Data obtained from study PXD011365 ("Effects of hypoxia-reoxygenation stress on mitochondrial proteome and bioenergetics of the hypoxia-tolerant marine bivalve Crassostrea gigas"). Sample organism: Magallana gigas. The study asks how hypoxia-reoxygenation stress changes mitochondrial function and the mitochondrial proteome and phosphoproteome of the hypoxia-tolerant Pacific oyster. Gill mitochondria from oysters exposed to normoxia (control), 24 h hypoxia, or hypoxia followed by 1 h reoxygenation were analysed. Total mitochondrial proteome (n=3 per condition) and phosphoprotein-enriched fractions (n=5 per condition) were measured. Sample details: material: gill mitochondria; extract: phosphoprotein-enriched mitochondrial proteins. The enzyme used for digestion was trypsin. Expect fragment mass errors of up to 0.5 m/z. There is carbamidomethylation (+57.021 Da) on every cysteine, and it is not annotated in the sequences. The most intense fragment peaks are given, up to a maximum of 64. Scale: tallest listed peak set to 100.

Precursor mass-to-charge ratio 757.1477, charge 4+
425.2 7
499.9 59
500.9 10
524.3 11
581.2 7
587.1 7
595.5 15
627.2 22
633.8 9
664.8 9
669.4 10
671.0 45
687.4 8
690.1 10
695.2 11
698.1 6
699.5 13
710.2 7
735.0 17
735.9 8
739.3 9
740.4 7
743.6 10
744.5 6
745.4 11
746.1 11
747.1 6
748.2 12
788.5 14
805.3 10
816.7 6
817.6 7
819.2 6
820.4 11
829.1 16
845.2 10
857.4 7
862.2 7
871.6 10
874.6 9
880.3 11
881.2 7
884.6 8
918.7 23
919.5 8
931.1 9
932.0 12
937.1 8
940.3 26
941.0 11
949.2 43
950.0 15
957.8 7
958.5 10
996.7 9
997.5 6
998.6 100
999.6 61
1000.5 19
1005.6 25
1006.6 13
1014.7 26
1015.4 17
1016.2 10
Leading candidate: ELEAVAPEHTIFTSNTSSIPITDIAVAAK
Match confidence: 90%
Mods: none
Formula: C134H217N33O46
Calculated monoisotopic mass: 3024.5655 Da
Precursor error: -1.3 ppm
Measured neutral mass: 3024.562 Da
Residues the ladder does not order: E1-P7, E8-I11, T13-N15, T16-I19, P20-I21, D23-K29
Fragment ions:
425.2 7 b4-H2O
499.9 59 y10^2+
500.9 10 ?
524.3 11 b5-H2O
581.2 7 ?
587.1 7 ?
595.5 15 ?
627.2 22 ?
633.8 9 ?
664.8 9 ?
669.4 10 b12^2+ or y7-H2O
671.0 45 ?
687.4 8 y7
690.1 10 ?
695.2 11 ?
698.1 6 ?
699.5 13 ?
710.2 7 b7
735.0 17 ?
735.9 8 ?
739.3 9 ?
740.4 7 ?
743.6 10 ?
744.5 6 ?
745.4 11 ?
746.1 11 ?
747.1 6 ?
748.2 12 ?
788.5 14 y8
805.3 10 ?
816.7 6 ?
817.6 7 ?
819.2 6 ?
820.4 11 b15^2+
829.1 16 ?
845.2 10 y17^2+
857.4 7 ?
862.2 7 ?
871.6 10 ?
874.6 9 ?
880.3 11 ?
881.2 7 ?
884.6 8 ?
918.7 23 y18^2+
919.5 8 ?
931.1 9 ?
932.0 12 ?
937.1 8 ?
940.3 26 ?
941.0 11 ?
949.2 43 b18-H2O^2+
950.0 15 ?
957.8 7 ?
958.5 10 ?
996.7 9 ?
997.5 6 ?
998.6 100 y10
999.6 61 y10 iso1
1000.5 19 ?
1005.6 25 ?
1006.6 13 ?
1014.7 26 b19^2+
1015.4 17 ?
1016.2 10 ?